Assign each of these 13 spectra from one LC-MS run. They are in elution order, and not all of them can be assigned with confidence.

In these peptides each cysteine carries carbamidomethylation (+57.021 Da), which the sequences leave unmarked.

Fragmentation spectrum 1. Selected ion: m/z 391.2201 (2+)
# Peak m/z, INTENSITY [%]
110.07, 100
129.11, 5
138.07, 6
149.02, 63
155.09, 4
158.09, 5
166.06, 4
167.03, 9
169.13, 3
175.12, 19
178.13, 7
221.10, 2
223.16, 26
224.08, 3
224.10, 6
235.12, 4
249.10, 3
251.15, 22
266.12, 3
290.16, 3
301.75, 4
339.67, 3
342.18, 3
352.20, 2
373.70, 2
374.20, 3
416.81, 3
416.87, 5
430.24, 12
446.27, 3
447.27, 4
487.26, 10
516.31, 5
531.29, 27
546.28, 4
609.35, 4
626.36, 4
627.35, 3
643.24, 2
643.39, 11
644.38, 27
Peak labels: 175.12: y1 +R, 430.24: y4 +PTG, 531.29: y5 +T, 644.38: y6 +L, 251.15: b2 +HL, 352.20: b3 +T, 158.09: y1-NH3, 626.36: y6-H2O, 627.35: y6-NH3, 223.16: a2, 110.07: imm(H)
Best hit: HLTPTGR (50%)

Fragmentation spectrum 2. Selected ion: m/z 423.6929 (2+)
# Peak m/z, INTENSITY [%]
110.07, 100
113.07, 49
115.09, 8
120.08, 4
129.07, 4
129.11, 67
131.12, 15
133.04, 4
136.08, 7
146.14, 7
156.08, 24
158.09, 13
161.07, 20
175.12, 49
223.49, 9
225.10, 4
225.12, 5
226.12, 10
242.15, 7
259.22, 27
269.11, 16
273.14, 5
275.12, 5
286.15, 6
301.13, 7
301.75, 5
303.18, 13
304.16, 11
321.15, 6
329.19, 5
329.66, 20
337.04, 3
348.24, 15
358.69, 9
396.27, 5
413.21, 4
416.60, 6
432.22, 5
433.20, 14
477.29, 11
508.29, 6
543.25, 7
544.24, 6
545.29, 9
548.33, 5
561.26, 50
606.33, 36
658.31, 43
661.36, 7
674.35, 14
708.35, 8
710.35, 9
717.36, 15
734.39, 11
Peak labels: 175.12: y1 +R, 304.16: y2 +E, 433.20: y3 +E, 561.26: y4 +Q, 658.31: y5 +P, 329.66: y5++, 158.09: y1-NH3, 286.15: y2-H2O, 543.25: y4-H2O, 544.24: y4-NH3, 321.15: y5-NH3++, 161.07: a2
Best hit: GMPQEER (90%)
Mods: none
Calculated mass: 845.3702 Da
Backbone bonds with an ion: 5 of 6
Source protein: Spliceosome RNA helicase DDX39B (DDX39B, Q13838)

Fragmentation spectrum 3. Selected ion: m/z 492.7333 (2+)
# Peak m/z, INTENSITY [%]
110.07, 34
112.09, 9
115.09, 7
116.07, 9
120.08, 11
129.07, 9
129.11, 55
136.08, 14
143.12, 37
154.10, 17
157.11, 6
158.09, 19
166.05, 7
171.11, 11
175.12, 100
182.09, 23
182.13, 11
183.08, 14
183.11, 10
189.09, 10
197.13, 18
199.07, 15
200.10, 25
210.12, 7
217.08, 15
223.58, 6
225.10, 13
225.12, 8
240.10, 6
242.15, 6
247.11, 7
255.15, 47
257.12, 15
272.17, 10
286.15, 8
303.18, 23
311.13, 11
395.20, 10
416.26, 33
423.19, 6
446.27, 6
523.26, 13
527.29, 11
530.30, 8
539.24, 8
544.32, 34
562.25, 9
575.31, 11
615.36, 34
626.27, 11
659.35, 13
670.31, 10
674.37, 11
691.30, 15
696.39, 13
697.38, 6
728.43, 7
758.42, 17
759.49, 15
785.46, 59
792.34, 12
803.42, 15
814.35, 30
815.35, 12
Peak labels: 175.12: y1 +R, 539.24: y4 +FGC, 626.27: y5 +S, 814.35: y7 +ST, 171.11: b2 +AV, 157.11: y1-H2O, 158.09: y1-NH3, 792.34: b8-H2O, 143.12: a2, 423.19: internal STSF, 112.09: imm(R-NH3), 120.08: imm(F)
Best hit: AVSTSFGCR (55%)

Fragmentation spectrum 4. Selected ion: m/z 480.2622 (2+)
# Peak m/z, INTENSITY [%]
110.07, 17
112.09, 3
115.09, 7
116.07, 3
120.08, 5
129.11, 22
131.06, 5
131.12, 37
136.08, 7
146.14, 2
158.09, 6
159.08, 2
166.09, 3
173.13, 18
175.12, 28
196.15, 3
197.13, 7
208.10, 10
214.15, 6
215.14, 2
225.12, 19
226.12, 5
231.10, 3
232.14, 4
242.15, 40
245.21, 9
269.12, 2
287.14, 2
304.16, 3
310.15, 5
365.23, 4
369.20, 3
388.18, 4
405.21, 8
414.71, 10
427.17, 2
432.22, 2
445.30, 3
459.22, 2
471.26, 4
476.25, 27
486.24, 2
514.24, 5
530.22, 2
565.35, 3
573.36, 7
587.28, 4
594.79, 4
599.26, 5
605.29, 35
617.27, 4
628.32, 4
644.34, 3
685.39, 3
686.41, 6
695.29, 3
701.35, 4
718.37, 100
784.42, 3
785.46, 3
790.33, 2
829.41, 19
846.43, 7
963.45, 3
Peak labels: 175.12: y1 +R, 304.16: y2 +E, 405.21: y3 +T, 476.25: y4 +A, 605.29: y5 +E, 718.37: y6 +L, 846.43: y7 +Q, 242.15: b2 +LQ, 158.09: y1-NH3, 287.14: y2-NH3, 388.18: y3-NH3, 459.22: y4-NH3, 587.28: y5-H2O, 701.35: y6-NH3, 829.41: y7-NH3, 414.71: y7-H2O++, 225.12: b2-NH3, 214.15: a2, 471.26: parent-H2O++, 231.10: internal TE, 112.09: imm(R-NH3)
Best hit: LQLEATER (99%)
Mods: none
Calculated mass: 958.5084 Da
Backbone bonds with an ion: 7 of 7
Source protein: Plectin (PLEC, Q15149)

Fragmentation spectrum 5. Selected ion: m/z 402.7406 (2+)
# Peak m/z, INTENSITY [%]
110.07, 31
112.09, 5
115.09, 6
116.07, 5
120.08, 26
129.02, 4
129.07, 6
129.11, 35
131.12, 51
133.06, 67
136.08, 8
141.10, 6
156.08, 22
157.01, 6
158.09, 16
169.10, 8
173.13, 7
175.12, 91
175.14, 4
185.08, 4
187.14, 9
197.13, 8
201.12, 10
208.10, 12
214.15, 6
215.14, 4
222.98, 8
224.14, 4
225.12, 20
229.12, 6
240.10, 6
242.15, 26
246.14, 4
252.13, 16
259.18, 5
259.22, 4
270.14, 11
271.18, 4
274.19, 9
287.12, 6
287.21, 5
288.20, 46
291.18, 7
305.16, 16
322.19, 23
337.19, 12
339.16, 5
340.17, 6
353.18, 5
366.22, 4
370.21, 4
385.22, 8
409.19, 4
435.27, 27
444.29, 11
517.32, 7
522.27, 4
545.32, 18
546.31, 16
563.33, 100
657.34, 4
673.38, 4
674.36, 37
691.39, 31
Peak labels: none
Best hit: none found

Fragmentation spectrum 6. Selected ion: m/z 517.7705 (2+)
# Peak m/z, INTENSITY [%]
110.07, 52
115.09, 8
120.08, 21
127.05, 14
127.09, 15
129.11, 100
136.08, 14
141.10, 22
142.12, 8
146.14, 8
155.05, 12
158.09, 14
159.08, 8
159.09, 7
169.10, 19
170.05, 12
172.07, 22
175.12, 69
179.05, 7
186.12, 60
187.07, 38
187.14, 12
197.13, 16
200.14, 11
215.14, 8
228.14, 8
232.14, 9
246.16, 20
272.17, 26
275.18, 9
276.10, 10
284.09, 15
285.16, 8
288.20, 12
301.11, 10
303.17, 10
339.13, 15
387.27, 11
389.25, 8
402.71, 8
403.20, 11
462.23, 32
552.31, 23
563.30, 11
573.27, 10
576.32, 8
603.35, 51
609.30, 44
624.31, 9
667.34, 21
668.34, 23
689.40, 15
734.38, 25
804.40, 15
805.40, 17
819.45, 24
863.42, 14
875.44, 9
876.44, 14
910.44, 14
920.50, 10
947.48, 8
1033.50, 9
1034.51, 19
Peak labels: none
Best hit: unidentified

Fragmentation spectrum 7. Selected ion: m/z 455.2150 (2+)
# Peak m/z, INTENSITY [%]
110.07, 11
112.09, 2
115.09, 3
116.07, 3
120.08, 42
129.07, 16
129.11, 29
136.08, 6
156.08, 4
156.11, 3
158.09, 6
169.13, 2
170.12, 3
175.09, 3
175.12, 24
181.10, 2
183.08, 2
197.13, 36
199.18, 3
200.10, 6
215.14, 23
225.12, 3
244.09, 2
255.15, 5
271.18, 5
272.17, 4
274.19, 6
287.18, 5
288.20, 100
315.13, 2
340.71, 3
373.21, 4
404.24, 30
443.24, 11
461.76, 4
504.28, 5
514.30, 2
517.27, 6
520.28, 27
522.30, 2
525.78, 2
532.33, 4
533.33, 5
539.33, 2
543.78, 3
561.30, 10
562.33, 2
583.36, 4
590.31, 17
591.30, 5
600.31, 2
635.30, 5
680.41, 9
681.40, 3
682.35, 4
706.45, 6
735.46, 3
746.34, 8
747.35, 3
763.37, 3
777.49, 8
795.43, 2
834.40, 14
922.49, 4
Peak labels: 175.12: y1 +R, 272.17: y2 +P, 443.24: y4 +GN, 590.31: y5 +F, 158.09: y1-NH3, 255.15: y2-NH3, 112.09: imm(R-NH3), 120.08: imm(F)
Best hit: DGFFGNPR (70%)

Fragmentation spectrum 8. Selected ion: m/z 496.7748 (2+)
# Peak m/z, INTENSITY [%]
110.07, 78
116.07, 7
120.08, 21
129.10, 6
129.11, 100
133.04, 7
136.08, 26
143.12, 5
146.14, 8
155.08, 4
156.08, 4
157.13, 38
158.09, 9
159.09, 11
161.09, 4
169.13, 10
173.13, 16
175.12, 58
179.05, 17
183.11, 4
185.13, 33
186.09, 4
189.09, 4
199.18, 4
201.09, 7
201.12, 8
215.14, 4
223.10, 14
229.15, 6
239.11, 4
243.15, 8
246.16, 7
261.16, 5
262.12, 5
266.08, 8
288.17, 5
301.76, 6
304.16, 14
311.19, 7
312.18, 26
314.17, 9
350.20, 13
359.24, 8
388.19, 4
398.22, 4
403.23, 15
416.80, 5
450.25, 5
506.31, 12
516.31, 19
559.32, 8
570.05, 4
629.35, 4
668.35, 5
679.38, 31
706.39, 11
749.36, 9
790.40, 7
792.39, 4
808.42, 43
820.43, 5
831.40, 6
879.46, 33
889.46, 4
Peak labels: 175.12: y1 +R, 304.16: y2 +E, 403.23: y3 +V, 516.31: y4 +L, 679.38: y5 +Y, 808.42: y6 +E, 879.46: y7 +A, 185.13: b2 +LA, 314.17: b3 +E, 158.09: y1-NH3, 790.40: y6-H2O, 157.13: a2, 136.08: imm(Y)
Best hit: LAEYLVER (99%)
Mods: none
Calculated mass: 991.5338 Da
Backbone bonds with an ion: 7 of 7
Source protein: Neuron navigator 1 (NAV1, Q8NEY1)

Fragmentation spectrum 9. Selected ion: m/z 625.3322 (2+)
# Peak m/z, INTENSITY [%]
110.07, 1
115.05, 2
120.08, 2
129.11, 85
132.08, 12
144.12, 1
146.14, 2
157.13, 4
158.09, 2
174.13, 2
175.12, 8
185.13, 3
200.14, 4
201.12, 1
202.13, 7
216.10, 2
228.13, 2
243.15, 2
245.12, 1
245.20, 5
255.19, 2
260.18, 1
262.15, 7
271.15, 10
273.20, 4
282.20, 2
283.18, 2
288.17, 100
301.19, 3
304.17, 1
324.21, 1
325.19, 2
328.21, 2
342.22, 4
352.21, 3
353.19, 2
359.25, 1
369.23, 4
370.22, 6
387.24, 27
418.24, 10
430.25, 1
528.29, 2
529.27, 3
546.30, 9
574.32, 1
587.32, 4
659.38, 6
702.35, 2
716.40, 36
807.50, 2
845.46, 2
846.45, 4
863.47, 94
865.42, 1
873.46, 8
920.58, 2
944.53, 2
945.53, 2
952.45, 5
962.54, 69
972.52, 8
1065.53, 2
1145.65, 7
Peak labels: 175.12: y1 +R, 587.32: y5, 702.35: y6 +D, 865.42: y7 +Y, 952.45: y8 +S, 1065.53: y9 +L, 185.13: b2 +AL, 158.09: y1-NH3, 157.13: a2
Best hit: ALLSYDGLNQR (75%)

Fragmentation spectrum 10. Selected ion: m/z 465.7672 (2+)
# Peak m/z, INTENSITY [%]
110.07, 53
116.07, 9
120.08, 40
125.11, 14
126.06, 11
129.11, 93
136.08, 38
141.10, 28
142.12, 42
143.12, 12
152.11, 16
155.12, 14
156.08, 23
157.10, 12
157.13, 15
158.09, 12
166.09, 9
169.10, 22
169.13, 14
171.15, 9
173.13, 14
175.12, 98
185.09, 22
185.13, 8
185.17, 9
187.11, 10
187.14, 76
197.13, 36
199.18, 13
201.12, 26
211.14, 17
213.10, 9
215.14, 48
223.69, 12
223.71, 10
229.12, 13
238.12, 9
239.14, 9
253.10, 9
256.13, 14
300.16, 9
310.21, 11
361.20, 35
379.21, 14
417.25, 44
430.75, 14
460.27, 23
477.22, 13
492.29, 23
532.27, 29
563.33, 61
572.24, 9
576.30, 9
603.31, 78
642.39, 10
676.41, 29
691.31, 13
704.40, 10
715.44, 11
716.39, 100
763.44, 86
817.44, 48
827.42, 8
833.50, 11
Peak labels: 175.12: y1 +R, 417.25: y3 +IE, 532.27: y4 +D, 603.31: y5 +A, 716.39: y6 +L, 817.44: y7 +T, 215.14: b2 +LT, 158.09: y1-NH3, 197.13: b2-H2O, 310.21: b3-H2O, 187.14: a2, 300.16: internal LAD
Best hit: LTLADIER (95%)
Mods: none
Calculated mass: 929.5182 Da
Backbone bonds with an ion: 6 of 7
Source protein: Electrogenic aspartate/glutamate antiporter SLC25A12, mitochondrial (SLC25A12, O75746)

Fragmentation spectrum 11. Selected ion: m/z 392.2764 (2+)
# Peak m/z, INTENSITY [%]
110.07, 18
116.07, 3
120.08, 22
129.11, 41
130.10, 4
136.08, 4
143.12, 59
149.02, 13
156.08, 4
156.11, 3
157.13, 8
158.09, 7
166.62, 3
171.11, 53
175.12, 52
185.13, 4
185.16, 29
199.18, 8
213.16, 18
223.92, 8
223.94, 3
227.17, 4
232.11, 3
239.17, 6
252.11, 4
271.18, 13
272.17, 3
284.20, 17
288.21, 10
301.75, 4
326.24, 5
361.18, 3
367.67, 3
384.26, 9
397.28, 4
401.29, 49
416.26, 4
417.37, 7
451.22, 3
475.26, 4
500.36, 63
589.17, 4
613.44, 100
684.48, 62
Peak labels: 175.12: y1 +R, 288.21: y2 +L, 401.29: y3 +L, 500.36: y4 +V, 613.44: y5 +L, 684.48: y6 +A, 171.11: b2 +VA, 284.20: b3 +L, 158.09: y1-NH3, 271.18: y2-NH3, 384.26: y3-NH3, 143.12: a2, 157.13: internal AL-CO, 185.13: internal AL, 185.16: internal LV-CO, 199.18: internal LL-CO, 213.16: internal LV, 227.17: internal LL, 326.24: internal LVL, 397.28: internal ALVL
Best hit: VALVLLR (95%)
Mods: none
Calculated mass: 782.5378 Da
Backbone bonds with an ion: 6 of 6
Source protein: TBC1 domain family member 10B (TBC1D10B, Q4KMP7)

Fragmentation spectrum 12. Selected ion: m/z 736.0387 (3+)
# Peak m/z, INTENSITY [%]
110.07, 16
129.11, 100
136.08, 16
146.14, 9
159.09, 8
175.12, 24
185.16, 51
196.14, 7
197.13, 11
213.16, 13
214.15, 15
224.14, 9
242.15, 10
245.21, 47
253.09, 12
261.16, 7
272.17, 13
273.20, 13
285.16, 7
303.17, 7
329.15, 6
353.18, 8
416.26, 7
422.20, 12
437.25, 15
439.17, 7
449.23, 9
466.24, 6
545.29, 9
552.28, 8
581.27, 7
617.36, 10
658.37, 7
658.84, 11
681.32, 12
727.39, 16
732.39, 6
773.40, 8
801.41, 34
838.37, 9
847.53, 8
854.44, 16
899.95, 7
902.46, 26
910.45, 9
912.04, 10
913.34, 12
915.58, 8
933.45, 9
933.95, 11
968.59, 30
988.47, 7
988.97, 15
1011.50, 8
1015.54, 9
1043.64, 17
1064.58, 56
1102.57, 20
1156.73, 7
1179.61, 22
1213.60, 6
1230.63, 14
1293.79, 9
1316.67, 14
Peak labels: none
Best hit: none found

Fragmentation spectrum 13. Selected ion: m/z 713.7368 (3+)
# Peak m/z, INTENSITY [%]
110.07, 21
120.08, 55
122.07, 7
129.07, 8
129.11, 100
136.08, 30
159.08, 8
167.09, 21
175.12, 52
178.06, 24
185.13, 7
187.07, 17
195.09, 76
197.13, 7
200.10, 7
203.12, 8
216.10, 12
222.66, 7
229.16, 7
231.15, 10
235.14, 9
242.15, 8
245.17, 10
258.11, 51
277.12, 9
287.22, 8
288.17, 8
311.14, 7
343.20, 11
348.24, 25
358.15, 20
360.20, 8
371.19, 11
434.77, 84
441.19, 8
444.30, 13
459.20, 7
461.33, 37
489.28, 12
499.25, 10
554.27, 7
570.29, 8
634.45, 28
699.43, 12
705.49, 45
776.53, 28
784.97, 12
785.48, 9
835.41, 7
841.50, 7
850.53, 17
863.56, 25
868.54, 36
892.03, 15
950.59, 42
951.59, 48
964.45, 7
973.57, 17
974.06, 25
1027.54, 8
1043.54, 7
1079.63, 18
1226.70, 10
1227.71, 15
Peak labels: none
Best hit: no peptide assigned

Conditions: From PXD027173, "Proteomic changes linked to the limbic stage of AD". Taxonomy: Homo sapiens. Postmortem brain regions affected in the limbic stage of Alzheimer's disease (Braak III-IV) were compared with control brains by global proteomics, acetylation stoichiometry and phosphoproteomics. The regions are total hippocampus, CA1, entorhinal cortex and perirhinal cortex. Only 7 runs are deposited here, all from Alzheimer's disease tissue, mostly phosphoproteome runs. Recorded for this sample: material: brain tissue, entorhinal cortex; clinical group: Alzheimer's disease (Braak stage III-IV); extract: NAS-d3 chemical acetylation, unenriched peptides (global proteome and acetylome). Digest: trypsin. Note that the data were acquired on Q Exactive HF with HCD fragmentation.